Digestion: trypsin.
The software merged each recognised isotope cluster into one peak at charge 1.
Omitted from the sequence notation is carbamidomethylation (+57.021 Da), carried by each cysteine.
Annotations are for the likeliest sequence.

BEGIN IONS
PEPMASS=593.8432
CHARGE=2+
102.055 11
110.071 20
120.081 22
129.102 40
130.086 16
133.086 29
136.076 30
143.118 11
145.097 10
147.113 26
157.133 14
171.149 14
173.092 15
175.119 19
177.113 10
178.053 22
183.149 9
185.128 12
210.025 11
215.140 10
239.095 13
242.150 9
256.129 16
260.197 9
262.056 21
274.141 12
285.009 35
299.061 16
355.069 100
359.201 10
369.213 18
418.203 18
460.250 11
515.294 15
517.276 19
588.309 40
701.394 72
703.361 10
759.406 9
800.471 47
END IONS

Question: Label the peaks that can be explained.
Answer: y1 +R (175.119) | y4 +GEG (418.203) | y5 +V (517.276) | y6 +A (588.309) | y7 +L (701.394) | y8 +V (800.471) | b2 +TA (173.092) | b3 +T (274.141) | b3-18 (256.129) | b4-18 (369.213) | a2 (145.097) | imm. E (102.055)

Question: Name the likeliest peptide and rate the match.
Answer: TATLVLAVGEGR (0.99)

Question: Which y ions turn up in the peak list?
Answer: y1, y4, y5, y6, y7 and y8.

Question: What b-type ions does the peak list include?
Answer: b2 and b3.

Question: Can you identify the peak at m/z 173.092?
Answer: Assignment for m/z 173.092: b2, i.e. the first 2 residues (TA), charge 1+.